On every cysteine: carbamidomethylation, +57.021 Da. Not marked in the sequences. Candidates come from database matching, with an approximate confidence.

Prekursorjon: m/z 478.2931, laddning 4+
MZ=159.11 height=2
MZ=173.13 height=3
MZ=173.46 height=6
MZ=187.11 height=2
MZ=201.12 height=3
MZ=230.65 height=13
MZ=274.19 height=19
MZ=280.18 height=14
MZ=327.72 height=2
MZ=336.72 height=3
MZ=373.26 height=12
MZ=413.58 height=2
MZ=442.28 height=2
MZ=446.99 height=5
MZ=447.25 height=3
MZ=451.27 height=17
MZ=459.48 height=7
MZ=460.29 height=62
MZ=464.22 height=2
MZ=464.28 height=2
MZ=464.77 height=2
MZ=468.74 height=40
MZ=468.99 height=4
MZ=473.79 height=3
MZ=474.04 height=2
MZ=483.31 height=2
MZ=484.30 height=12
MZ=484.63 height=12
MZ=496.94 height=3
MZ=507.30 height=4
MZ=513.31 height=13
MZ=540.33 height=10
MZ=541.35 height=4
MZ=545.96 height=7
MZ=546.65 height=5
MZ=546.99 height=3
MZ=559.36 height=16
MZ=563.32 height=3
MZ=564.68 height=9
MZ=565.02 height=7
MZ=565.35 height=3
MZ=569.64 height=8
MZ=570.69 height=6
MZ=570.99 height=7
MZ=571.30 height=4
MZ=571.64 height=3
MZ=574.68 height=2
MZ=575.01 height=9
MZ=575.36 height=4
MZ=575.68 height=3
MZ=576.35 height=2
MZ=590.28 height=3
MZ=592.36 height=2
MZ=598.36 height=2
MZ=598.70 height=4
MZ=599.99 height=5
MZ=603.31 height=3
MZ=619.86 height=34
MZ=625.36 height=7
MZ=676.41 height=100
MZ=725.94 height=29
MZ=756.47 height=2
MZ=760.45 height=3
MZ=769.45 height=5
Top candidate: SLVTVRRDPTLLVSVVR
Match confidence: 99%
Mods: none
Formula: C84H152N26O24
Calculated mass: 1909.1473 Da
Share of listed intensity explained: 68%
Cleavages seen: 7 of 16
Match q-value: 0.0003
Taxon: Mus musculus
Observed mass: 1909.143 Da
Residues whose order the peaks leave open: S1-L2, V3-T10, V16-R17
Annotation: 159.11: int VS-CO; 173.13: a2; 187.11: int VS; 201.12: b2; 230.65: y4^2; 274.19: y2; 280.18: y5^2; 327.72: y6-H2O^2; 336.72: y6^2; 373.26: y3; 413.58: b11^3; 442.28: y4-H2O; 451.27: b12^3; 460.29: y4; 473.79: prec-H2O^4; 474.04: prec-NH3^4; 483.31: y9-H2O^2; 484.30: b13^3; 484.63: b13^3 13C; 513.31: b14^3; 541.35: y5-H2O; 559.36: y5; 563.32: b10^2; 570.69: y15^3; 619.86: b11^2; 676.41: b12^2; 725.94: b13^2; 760.45: b14-H2O^2; 769.45: b14^2

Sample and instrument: The specimen is from Mus musculus. Conditions of this sample: run type: fraction series; strain: C57BL/6; material: hippocampus; extract: synaptosome fraction; treatment: DSSO cross-linking; fraction: SCX fraction 18. The peptides result from digestion with trypsin. Note that the data were acquired on LTQ Orbitrap Elite with CID fragmentation.